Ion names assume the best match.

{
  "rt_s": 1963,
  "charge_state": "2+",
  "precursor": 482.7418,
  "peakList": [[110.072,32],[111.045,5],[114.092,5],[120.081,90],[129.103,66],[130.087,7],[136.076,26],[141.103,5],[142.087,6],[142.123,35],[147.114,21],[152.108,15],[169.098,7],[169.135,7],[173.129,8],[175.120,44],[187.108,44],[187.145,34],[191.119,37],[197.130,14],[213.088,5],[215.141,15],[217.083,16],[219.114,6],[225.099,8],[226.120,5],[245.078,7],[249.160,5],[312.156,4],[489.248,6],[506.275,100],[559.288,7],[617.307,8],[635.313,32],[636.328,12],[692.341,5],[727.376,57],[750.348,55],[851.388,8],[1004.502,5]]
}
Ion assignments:
175.12  y(1) +R
506.28  y(4) +PFS
635.31  y(5) +E
750.35  y(6) +D
851.39  y(7) +T
215.14  b(2) +LT
489.25  y(4)-17
617.31  y(5)-18
197.13  b(2)-18
312.16  b(3)-18
187.15  a(2)
217.08  int. TD
245.08  int. DE
120.08  immonium F
Match: LTDEPFSR (99%)
PTMs: none
Chemical formula: C42H65N11O15
Mass error: +3.0 ppm
Backbone bonds with an ion: 5 of 7
Species: Homo sapiens
Order not shown by the fragments: P5-S7

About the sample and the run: The sample was obtained from Homo sapiens. Fragmentation by HCD.